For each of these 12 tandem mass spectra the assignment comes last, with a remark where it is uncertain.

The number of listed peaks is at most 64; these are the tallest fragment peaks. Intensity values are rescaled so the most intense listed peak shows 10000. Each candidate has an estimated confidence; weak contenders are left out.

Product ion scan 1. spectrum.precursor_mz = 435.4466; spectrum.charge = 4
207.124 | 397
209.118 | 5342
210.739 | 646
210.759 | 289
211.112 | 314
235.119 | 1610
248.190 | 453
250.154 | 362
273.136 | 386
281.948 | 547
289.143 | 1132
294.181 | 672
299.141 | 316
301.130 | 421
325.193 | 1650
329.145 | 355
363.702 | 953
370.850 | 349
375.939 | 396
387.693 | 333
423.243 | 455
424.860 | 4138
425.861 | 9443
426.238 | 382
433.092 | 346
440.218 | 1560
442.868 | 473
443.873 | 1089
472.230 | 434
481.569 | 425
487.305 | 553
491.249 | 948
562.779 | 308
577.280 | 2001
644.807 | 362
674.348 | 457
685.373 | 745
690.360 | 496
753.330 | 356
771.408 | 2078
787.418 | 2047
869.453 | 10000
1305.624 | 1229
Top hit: TPHYGSQT[+79.9663]PLHDGSR[+6.0201]
How sure: 0.40
Competing matches: TPHYGS[+79.9663]QTPLHDGSR[+6.0201] (prob. 0.35); T[+79.9663]PHYGSQTPLHDGSR[+6.0201] (prob. 0.15)
Localization is not certain.
Measured neutral mass: 1737.757 Da
Peak assignments (first sequence):
325.19  y(3)
440.22  y(4)
577.28  y(5)
289.14  y(5)^2
690.36  y(6)
787.42  y(7)
1305.62  y(12)-98
753.33  b(7)-18

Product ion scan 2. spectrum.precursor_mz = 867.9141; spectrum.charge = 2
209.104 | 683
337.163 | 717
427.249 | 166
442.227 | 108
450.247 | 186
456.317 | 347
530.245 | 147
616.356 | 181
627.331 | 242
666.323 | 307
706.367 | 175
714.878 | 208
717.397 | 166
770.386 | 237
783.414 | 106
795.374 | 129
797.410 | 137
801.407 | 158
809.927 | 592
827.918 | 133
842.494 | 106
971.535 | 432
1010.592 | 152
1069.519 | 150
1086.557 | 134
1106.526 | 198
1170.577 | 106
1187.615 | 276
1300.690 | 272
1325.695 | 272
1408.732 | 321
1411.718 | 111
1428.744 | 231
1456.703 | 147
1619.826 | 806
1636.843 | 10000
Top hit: AHQITDES[+79.9663]LESTR[+6.0201]R[+6.0201]
How sure: 0.60
Competing matches: AHQITDESLES[+79.9663]TR[+6.0201]R[+6.0201] (prob. 0.25); AHQITDESLEST[+79.9663]R[+6.0201]R[+6.0201] (prob. 0.15)
Localization is not certain.
Measured neutral mass: 1733.814 Da
Peak assignments (first sequence):
1069.52  y(8)
209.10  b(2)
337.16  b(3)
450.25  b(4)
666.32  b(6)
842.49  y(7)-98
971.54  y(8)-98
1086.56  y(9)-98
1187.62  y(10)-98
1300.69  y(11)-98
1428.74  y(12)-98
714.88  y(12)-98^2
783.41  y(13)-98^2

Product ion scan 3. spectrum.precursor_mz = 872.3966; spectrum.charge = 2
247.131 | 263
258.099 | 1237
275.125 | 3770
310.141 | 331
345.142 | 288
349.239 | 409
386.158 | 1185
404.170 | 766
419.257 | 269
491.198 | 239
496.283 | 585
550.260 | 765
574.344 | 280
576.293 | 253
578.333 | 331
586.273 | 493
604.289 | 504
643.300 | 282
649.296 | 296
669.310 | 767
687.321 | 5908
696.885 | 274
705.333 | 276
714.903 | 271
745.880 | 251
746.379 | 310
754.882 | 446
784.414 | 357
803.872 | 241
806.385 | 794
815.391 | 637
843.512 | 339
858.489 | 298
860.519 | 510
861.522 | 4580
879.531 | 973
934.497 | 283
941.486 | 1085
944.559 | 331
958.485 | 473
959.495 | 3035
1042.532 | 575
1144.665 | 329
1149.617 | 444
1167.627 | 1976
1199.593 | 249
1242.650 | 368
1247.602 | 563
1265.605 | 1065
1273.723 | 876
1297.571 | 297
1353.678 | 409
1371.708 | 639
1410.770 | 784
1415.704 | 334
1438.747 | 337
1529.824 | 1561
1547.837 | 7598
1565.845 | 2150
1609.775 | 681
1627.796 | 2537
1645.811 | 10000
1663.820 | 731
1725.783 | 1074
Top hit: HHESIT[+79.9663]PPSR[+6.0201]S[+79.9663]PTK[+4.0251]
How sure: 0.85
Competing matches: HHESIT[+79.9663]PPS[+79.9663]R[+6.0201]SPTK[+4.0251] (prob. 0.15)
Localization is not certain.
Modifications: phosphorylation on T6, a heavy SILAC label on R10, phosphorylation on S11 and a SILAC label on K14 | Formula: C61[13C]6H106[2H]4N22O28P2 | Theoretical neutral mass: 1742.7788 Da | Error: -0.1 ppm | Intensity explained: 36% | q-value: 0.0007 | Measured neutral mass: 1742.779 Da
Peak assignments (first sequence):
349.24  y(3)
959.50  y(8)
803.87  y(13)^2
275.13  b(2)
404.17  b(3)
491.20  b(4)
604.29  b(5)
861.52  y(8)-98
941.49  y(8)-18
1042.53  y(9)-98
1242.65  y(11)-98
1371.71  y(12)-98
754.88  y(13)-98^2
386.16  b(3)-18
586.27  b(5)-18
687.32  b(6)-98
1297.57  b(11)-98
649.30  b(11)-98^2
247.13  a(2)
576.29  a(5)

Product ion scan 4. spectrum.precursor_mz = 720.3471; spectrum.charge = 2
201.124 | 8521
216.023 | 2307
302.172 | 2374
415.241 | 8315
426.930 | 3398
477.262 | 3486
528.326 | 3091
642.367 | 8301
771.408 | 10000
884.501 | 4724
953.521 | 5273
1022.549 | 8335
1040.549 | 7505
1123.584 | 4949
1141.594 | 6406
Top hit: SLTSS[+79.9663]LENIFSR[+6.0201]
How sure: 0.98
Modifications: phosphorylation on S5 and a heavy SILAC label on R12 | Formula: C52[13C]6H97N16O24P | Theoretical neutral mass: 1438.6801 Da | Error: -0.3 ppm | Intensity explained: 78% | Measured neutral mass: 1438.680 Da
Peak assignments:
415.24  y(3)
528.33  y(4)
642.37  y(5)
771.41  y(6)
884.50  y(7)
201.12  b(2)
302.17  b(3)
953.52  y(8)-98
477.26  y(8)-98^2
1040.55  y(9)-98
1141.59  y(10)-98

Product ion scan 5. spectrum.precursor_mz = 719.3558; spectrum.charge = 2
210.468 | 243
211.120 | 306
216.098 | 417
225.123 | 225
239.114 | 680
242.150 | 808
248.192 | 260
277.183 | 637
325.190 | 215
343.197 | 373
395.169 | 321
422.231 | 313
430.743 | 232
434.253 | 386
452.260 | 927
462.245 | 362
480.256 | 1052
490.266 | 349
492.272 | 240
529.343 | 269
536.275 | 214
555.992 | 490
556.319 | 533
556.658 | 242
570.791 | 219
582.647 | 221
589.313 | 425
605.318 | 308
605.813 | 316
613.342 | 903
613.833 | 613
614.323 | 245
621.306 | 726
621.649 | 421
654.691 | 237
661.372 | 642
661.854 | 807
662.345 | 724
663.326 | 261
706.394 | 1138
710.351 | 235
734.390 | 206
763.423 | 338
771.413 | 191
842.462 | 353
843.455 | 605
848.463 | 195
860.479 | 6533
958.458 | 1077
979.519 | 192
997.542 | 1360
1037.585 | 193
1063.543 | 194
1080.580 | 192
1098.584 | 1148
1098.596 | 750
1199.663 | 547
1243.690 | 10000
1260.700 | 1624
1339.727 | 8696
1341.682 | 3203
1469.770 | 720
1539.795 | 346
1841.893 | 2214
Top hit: LQTHPSLASQGS[+79.9663]K[+4.0251]
How sure: 0.90
Competing matches: LQTHPSLAS[+79.9663]QGSK[+4.0251] (prob. 0.05)
Localization is not certain.
Modifications: phosphorylation on S12 and a SILAC label on K13 | Formula: C57H93[2H]4N18O23P | Theoretical neutral mass: 1436.6963 Da | Error: +0.5 ppm | Intensity explained: 27% | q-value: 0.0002 | Measured neutral mass: 1436.697 Da
Peak assignments (first sequence):
958.46  y(9)
242.15  b(2)
343.20  b(3)
480.26  b(4)
848.46  b(8)
1063.54  b(10)
277.18  y(3)-98
492.27  y(5)-98
763.42  y(8)-98
860.48  y(9)-98
430.74  y(9)-98^2
997.54  y(10)-98
1098.58  y(11)-98
225.12  b(2)-17
325.19  b(3)-18
462.25  b(4)-18
452.26  a(4)
710.35  prec-18^2

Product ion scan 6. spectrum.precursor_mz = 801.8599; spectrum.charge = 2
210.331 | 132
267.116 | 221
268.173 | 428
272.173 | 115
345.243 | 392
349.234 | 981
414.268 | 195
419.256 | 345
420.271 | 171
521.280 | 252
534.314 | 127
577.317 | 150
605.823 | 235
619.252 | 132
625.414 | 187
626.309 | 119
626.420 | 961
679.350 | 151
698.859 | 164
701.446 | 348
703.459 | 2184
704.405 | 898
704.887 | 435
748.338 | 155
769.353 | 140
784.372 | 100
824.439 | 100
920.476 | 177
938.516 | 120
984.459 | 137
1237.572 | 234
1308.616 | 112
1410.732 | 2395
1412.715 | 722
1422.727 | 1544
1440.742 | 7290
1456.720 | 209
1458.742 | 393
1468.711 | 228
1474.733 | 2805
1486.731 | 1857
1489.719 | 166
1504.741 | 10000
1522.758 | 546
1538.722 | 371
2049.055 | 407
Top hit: M[+15.9949]FGGPGTASR[+6.0201]PSS[+79.9663]SR[+6.0201]
How sure: 0.65
Competing matches: M[+15.9949]FGGPGTASR[+6.0201]PS[+79.9663]SSR[+6.0201] (prob. 0.25)
Localization is not certain.
Measured neutral mass: 1601.705 Da
Peak assignments (first sequence):
268.17  y(2)
619.25  y(5)
626.31  y(12)^2
1308.62  y(13)
984.46  b(10)
521.28  y(5)-98
577.32  y(12)-98^2
605.82  y(13)-98^2
679.35  y(14)-98^2
920.48  b(10)-64
1237.57  b(13)-98
267.12  a(2)

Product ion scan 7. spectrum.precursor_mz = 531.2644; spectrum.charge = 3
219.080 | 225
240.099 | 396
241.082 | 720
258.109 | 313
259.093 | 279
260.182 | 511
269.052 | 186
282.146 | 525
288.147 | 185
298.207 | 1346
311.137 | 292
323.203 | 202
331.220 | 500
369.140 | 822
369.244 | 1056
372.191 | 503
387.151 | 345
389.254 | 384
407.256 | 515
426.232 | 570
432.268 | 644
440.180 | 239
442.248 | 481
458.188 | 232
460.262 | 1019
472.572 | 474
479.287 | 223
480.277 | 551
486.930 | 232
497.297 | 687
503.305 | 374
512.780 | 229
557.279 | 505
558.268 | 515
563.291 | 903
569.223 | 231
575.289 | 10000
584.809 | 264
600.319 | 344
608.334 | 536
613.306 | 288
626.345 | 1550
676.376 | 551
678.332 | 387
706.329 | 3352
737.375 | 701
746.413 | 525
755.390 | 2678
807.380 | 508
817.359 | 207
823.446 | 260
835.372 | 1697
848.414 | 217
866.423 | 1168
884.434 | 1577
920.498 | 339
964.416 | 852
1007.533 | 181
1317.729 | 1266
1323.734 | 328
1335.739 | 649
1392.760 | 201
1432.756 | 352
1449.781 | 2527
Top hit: TS[+79.9663]PSK[+4.0251]SPFLHSGMK[+4.0251]
How sure: 0.75
Competing matches: T[+79.9663]SPSK[+4.0251]SPFLHSGMK[+4.0251] (prob. 0.15); another sequence or form (prob. 0.10)
Localization is not certain.
Measured neutral mass: 1590.771 Da
Peak assignments (first sequence):
426.23  y(4)
563.29  y(5)
282.15  y(5)^2
676.38  y(6)
823.45  y(7)
920.50  y(8)
1007.53  y(9)
1323.73  y(12)
269.05  b(2)
1392.76  y(13)-98

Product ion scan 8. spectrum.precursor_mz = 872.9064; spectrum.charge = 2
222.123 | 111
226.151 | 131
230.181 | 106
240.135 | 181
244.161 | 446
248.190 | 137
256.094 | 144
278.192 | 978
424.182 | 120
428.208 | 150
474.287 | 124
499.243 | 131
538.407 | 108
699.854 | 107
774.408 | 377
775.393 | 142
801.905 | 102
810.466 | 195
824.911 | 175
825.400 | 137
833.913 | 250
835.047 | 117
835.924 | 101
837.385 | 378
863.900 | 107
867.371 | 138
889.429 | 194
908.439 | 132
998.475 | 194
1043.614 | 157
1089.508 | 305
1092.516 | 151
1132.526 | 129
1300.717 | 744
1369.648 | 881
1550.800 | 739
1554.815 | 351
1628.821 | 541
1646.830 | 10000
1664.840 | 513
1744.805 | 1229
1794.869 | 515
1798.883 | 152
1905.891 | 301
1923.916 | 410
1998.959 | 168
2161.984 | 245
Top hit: SGSDAGEAR[+6.0201]PPTPAS[+79.9663]PR[+6.0201]
How sure: 0.85
Competing matches: another sequence or form (prob. 0.15)
Modifications: a heavy SILAC label on R9, phosphorylation on S15 and a heavy SILAC label on R17 | Formula: C55[13C]12H110N23O29P | Theoretical neutral mass: 1743.7980 Da | Error: +0.1 ppm | Intensity explained: 21% | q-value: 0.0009 | Measured neutral mass: 1743.798 Da
Peak assignments:
278.19  y(2)
908.44  y(8)
699.85  y(13)^2
837.39  b(9)
810.47  y(8)-98
1043.61  y(10)-98
1300.72  y(13)-98
1369.65  b(15)-98
863.90  prec-18^2
1744.81  prec

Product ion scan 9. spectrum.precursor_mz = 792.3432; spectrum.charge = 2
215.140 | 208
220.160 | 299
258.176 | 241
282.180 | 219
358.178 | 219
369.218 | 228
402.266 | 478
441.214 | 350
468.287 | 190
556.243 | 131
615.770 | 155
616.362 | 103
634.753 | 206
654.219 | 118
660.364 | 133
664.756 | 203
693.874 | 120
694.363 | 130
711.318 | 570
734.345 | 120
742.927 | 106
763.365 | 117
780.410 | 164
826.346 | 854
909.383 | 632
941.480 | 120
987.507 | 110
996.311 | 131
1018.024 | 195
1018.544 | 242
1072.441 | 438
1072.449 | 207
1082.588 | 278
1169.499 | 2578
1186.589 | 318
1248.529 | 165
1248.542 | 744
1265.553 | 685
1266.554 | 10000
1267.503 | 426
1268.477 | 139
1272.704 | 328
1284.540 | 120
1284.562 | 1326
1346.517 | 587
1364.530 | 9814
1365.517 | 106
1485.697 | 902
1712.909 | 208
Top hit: SK[+4.0251]PPYT[+79.9663]DY[+79.9663]VSTR[+6.0201]
How sure: 0.99
Modifications: a SILAC label on K2, phosphorylation on T6, phosphorylation on Y8 and a heavy SILAC label on R12 | Formula: C57[13C]6H94[2H]4N16O27P2 | Theoretical neutral mass: 1582.6715 Da | Error: +0.2 ppm | Intensity explained: 73% | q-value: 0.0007 | Measured neutral mass: 1582.672 Da
Peak assignments:
369.22  y(3)
468.29  y(4)
711.32  y(5)
826.35  y(6)
1364.53  y(10)
220.16  b(2)
909.38  y(7)-98
1072.44  y(8)-98
1169.50  y(9)-98
1266.55  y(10)-98
1346.52  y(10)-18
660.36  b(6)-98
358.18  internal-PPY
654.22  internal-PPYT[+79.9663]D

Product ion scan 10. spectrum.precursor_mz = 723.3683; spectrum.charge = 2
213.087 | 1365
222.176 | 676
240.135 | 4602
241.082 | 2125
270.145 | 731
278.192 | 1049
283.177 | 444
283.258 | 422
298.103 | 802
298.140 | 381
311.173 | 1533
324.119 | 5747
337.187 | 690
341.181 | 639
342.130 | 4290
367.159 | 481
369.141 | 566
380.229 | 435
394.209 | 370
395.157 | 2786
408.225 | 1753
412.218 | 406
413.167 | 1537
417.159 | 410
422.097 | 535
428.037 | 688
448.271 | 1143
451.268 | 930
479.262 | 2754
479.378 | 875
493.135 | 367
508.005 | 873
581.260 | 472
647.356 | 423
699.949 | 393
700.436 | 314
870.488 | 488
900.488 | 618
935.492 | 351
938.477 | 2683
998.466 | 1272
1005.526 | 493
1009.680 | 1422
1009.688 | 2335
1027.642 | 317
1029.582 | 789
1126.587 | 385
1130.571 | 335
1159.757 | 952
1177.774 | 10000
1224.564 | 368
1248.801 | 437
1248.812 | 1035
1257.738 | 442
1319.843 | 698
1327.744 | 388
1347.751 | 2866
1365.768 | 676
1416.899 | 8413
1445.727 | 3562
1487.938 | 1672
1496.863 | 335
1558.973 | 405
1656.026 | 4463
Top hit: unidentified
Measured neutral mass: 1444.722 Da

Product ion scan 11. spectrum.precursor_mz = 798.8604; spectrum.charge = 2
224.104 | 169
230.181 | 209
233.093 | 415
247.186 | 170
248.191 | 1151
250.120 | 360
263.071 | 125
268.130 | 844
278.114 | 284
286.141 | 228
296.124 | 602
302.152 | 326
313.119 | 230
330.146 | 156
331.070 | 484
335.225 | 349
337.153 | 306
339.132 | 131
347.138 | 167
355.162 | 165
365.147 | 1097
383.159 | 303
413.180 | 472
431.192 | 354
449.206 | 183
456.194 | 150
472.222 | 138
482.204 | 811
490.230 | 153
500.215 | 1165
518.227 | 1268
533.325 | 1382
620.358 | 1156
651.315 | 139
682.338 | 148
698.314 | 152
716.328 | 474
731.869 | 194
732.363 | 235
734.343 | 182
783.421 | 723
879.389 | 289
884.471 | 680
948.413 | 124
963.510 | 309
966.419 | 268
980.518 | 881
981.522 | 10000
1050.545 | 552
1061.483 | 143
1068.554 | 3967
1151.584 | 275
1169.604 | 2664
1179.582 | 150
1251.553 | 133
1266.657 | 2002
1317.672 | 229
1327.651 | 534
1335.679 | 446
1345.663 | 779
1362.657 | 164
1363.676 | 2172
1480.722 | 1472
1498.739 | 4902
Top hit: YS[+79.9663]PTSPTYSPTSPK[+4.0251]
How sure: 0.99
Modifications: phosphorylation on S2 and a SILAC label on K14 | Formula: C68H98[2H]4N15O27P | Theoretical neutral mass: 1595.7058 Da | Error: +0.3 ppm | Intensity explained: 61% | Measured neutral mass: 1595.706 Da
Peak assignments:
248.19  y(2)
335.23  y(3)
533.33  y(5)
620.36  y(6)
783.42  y(7)
884.47  y(8)
981.52  y(9)
1068.55  y(10)
1169.60  y(11)
1266.66  y(12)
331.07  b(2)
230.18  y(2)-18
963.51  y(9)-18
1050.55  y(10)-18
1151.58  y(11)-18
1335.68  y(13)-98
233.09  b(2)-98
330.15  b(3)-98
431.19  b(4)-98
518.23  b(5)-98
716.33  b(7)-98
879.39  b(8)-98
966.42  b(9)-98
1251.55  b(12)-98
268.13  internal-PTS-18
286.14  internal-PTS
449.21  internal-SPTY

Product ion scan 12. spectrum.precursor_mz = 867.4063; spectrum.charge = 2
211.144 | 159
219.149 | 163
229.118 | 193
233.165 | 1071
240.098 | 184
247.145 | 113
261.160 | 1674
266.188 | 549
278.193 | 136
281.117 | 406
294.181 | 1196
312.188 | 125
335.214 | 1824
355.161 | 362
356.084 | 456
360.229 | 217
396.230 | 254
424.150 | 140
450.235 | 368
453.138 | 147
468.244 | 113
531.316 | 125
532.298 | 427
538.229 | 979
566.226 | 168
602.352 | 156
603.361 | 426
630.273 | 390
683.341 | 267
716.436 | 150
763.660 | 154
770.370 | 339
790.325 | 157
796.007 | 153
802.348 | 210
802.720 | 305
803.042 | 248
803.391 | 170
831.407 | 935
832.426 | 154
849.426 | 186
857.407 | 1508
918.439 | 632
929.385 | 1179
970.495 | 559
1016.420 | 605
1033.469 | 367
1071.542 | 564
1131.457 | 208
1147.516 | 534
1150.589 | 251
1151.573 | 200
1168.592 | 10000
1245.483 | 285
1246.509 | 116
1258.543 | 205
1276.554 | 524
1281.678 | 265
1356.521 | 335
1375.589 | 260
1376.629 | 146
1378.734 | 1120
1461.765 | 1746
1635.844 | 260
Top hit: SST[+79.9663]PLPTISSSAENTR[+6.0201]
How sure: 0.75
Competing matches: S[+79.9663]STPLPTISSSAENTR[+6.0201] (prob. 0.15); SS[+79.9663]TPLPTISSSAENTR[+6.0201] (prob. 0.05)
Localization is not certain.
Measured neutral mass: 1732.798 Da
Peak assignments (first sequence):
396.23  y(3)
683.34  y(6)
770.37  y(7)
857.41  y(8)
970.50  y(9)
1071.54  y(10)
1168.59  y(11)
1281.68  y(12)
1378.73  y(13)
356.08  b(3)
453.14  b(4)
566.23  b(5)
1150.59  y(11)-18
1151.57  y(11)-17
1461.77  y(14)-98
355.16  b(4)-98
468.24  b(5)-98
1033.47  b(10)-18
538.23  a(5)
211.14  internal-PL

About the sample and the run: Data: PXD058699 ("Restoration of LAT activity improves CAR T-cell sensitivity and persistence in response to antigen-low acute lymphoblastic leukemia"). Sample species: Homo sapiens. Proteins were digested with trypsin. Spectra were acquired on Q Exactive HF-X. Fragments with a clear isotope pattern were recalculated as singly charged ions.